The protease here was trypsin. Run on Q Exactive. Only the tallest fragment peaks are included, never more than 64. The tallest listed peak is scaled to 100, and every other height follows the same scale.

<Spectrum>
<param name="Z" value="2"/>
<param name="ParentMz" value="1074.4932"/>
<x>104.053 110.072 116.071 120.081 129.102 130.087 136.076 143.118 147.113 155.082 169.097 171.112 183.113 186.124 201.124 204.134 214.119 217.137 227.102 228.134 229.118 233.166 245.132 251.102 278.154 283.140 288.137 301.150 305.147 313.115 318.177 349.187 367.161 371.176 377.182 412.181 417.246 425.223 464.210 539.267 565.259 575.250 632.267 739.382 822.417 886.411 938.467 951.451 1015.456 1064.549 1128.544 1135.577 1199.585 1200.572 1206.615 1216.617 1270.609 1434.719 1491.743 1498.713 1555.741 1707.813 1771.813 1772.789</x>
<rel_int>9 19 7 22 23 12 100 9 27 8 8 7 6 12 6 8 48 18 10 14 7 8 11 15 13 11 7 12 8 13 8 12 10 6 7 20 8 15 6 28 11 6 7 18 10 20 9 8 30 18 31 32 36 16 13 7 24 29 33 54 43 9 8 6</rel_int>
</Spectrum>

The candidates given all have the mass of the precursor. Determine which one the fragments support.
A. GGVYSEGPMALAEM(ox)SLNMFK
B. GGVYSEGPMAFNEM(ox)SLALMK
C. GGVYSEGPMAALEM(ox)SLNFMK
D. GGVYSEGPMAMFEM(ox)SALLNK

Candidate C.

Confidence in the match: 0.99
Fragment ions:
147.113	y1
278.154	y2
425.223	y3
539.267	y4
739.382	y6
886.411	y7
1015.456	y8
1128.544	y9
1199.585	y10
1270.609	y11
1498.713	y13
1555.741	y14
1771.813	y16
214.119	b3
377.182	b4
464.210	b5
129.102	y1-H2O
130.087	y1-NH3
822.417	y7-CH4SO
1064.549	y9-CH4SO
1135.577	y10-CH4SO
1206.615	y11-CH4SO
1434.719	y13-CH4SO
1491.743	y14-CH4SO
1707.813	y16-CH4SO
575.250	b6-H2O
632.267	b7-H2O
186.124	a3
349.187	a4
155.082	internal GP
183.113	internal SL-H2O
201.124	internal SL
228.134	internal LN
251.102	internal YS
371.176	internal PMAA
104.053	imm(M)
120.081	imm(F)
136.076	imm(Y)